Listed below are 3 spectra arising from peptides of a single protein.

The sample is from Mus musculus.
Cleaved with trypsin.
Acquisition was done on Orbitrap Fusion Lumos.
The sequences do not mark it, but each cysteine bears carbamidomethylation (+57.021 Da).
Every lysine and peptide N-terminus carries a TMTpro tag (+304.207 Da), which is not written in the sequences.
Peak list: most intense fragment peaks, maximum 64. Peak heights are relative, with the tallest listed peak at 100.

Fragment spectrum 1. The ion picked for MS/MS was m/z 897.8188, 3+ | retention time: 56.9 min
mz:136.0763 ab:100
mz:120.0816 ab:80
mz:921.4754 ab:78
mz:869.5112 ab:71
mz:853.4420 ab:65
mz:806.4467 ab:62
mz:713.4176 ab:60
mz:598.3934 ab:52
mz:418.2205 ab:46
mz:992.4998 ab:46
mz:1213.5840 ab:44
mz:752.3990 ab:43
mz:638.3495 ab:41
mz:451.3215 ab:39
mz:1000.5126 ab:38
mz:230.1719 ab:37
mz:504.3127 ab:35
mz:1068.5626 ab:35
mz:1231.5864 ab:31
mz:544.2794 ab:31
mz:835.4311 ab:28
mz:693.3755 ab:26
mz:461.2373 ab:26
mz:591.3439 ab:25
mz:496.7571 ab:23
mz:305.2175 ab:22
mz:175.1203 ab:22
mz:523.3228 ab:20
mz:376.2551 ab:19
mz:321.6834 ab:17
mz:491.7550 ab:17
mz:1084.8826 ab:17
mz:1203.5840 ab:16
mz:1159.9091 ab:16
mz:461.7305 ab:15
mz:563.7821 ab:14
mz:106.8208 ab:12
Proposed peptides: {"FADNTFSGSYITTIGVDFK": "fairly confident, 90%"}
Peak labels: imm Y at 136.08, imm F at 120.08, y5 at 869.51, b5 at 853.44, y3 at 713.42, y2 at 598.39, b9-18 at 1213.58, b4 at 752.40, b3 at 638.35, y1 at 451.32, b6 at 1000.51, b9 at 1231.59, b5-18 at 835.43, tag ion at 305.22, b2 at 523.32

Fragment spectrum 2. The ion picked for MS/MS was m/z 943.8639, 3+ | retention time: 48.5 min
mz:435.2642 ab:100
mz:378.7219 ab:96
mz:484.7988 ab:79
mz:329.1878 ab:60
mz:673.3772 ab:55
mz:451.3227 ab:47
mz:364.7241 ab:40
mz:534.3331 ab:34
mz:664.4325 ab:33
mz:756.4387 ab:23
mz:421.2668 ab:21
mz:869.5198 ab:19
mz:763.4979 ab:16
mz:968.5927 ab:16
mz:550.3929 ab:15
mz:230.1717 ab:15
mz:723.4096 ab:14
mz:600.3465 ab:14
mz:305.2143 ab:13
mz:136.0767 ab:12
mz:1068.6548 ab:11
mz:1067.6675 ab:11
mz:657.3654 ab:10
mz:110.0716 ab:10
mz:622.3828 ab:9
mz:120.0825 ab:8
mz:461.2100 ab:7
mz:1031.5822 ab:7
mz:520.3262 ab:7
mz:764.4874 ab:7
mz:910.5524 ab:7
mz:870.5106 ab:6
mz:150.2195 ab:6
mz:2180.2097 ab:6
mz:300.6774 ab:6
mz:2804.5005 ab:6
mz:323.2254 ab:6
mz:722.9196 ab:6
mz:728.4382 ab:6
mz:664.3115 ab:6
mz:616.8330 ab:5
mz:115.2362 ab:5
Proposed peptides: {"GTHGVIVVYDVTSAESFVNVK": "confident, 99%"}
Peak labels: b6(2+) at 435.26, b5(2+) at 378.72, b7(2+) at 484.80, b4(2+) at 329.19, b10(2+) at 673.38, y1 at 451.32, b8(2+) at 534.33, y3 at 664.43, b5 at 756.44, b6 at 869.52, y4 at 763.50, b7 at 968.59, y2 at 550.39, b3 at 600.35, tag ion at 305.21, imm Y at 136.08, b8 at 1067.67, b4 at 657.37, imm H at 110.07, imm F at 120.08, b3(2+) at 300.68, b11(2+) at 722.92, a5 at 728.44

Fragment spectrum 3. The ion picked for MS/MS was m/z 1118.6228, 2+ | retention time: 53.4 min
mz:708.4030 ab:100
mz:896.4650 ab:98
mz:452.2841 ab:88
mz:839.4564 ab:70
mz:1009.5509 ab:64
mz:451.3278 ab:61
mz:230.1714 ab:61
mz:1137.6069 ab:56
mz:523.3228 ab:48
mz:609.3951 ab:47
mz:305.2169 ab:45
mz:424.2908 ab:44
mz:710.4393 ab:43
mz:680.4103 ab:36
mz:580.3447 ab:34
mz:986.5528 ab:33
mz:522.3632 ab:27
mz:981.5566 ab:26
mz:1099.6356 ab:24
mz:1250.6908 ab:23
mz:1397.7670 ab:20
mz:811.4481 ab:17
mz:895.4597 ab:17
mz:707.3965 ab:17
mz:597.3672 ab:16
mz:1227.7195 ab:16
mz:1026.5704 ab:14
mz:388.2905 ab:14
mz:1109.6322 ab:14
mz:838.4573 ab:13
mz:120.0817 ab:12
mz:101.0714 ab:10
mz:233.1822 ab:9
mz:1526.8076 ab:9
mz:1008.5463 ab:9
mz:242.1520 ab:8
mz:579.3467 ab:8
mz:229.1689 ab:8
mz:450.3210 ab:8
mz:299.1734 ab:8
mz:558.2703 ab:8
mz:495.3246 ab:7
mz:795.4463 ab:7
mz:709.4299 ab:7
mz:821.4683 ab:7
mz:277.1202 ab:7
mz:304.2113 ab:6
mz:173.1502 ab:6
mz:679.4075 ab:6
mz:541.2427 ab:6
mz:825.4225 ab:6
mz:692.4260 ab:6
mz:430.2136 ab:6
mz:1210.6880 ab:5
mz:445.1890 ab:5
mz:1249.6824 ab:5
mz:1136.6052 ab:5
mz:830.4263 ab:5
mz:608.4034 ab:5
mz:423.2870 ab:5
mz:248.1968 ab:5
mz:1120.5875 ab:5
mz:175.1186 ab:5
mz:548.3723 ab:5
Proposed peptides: {"FAGQMGIQLFETSAK": "confident, 99%"}
Peak labels: b4 at 708.40, b6 at 896.47, b1 at 452.28, b7 at 1009.55, y1 at 451.33, b8 at 1137.61, b2 at 523.32, y3 at 609.40, tag ion at 305.22, a1 at 424.29, y4 at 710.44, a4 at 680.41, b3 at 580.34, y6 at 986.55, y2 at 522.36, a7 at 981.56, y7 at 1099.64, b9 at 1250.69, b10 at 1397.77, imm F at 120.08, imm Q at 101.07, b11 at 1526.81, IQ internal at 242.15, GIQ internal at 299.17, a2 at 495.32, y5-18 at 821.47, FE internal at 277.12, y4-18 at 692.43, QMGI internal at 430.21, b8-17 at 1120.59

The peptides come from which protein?
Ras-related protein Rab-35 (Rab35, Q6PHN9).

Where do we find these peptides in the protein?
FADNTFSGSYITTIGVDFK (28-46), GTHGVIVVYDVTSAESFVNVK (80-100), FAGQMGIQLFETSAK (138-152).

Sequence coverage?
The coverage comes to 55 of 201 residues, or 27%.